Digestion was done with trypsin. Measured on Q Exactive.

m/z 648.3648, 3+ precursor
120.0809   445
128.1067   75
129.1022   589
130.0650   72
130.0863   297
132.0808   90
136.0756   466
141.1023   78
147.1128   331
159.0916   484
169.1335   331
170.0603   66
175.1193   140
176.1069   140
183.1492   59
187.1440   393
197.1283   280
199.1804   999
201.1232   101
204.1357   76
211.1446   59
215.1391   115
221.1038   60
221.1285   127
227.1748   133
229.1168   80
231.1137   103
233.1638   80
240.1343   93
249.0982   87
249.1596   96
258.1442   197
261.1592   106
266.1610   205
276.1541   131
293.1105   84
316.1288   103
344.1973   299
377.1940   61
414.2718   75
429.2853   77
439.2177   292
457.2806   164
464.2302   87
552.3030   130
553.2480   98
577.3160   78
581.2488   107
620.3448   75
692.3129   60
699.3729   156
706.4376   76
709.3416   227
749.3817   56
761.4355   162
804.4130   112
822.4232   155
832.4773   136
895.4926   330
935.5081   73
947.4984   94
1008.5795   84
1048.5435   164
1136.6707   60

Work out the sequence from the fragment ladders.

With m/z 648.3648 and charge 3+, the precursor has a neutral mass of 1942.073 Da.

y-ion series, C-terminus onward, starting at 19.018 (water plus a proton):
y1 147.1128: +128.0950 = K
y2 276.1541: +129.0413 = E
y3 439.2177: +163.0636 = Y
y4 552.3030: +113.0853 = L/I
y5 699.3729: +147.0699 = F
y7 895.4926: +196.1197 = a gap that fits P + V (order open)
y8 1008.5795: +113.0869 = L/I
y9 1136.6707: +128.0912 = K
Whole peptide (MH+) minus the last y ion: 806.41 = an unassigned stretch

For the b series, read from the N-terminus and start from a proton (1.007):
b2 227.1748: +226.1675 = tentatively L/I + L/I
b ion 935.5081: +708.3333 = an unassigned stretch

The complement of y 1136.6707 lies 580.24 from b 227.1748: an unassigned stretch

From these steps alone: (226.1675 Da)(580.24 Da)KL(196.1197 Da)FLYEK. L stands for leucine or isoleucine, which have the same mass.

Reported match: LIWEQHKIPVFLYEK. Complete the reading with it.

226.1675 Da is LI, whose residues add up to 226.168.
580.24 Da is WEQH, whose residues add up to 580.239.
196.1197 Da is PV, whose residues add up to 196.121.
Its calculated mass is 1942.072 Da, and the precursor gives 1942.073.

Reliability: 99%
Ion assignments: 120.0809: imm. F | 129.1022: y1-H2O | 130.0863: y1-NH3 | 136.0756: imm. Y | 147.1128: y1 | 159.0916: imm. W | 169.1335: int PV-CO | 183.1492: int IP-CO | 197.1283: int PV | 199.1804: a2 | 211.1446: int IP | 227.1748: b2 | 233.1638: int FL-CO | 258.1442: y2-H2O | 261.1592: int FL | 266.1610: int HK | 276.1541: y2 | 293.1105: int YE | 316.1288: int WE | 344.1973: int PVF | 439.2177: y3 | 457.2806: int IPVF | 552.3030: y4 | 581.2488: int WEQH | 620.3448: int PVFLY | 699.3729: y5 | 749.3817: int PVFLYE | 895.4926: y7 | 935.5081: b7 | 1008.5795: y8 | 1136.6707: y9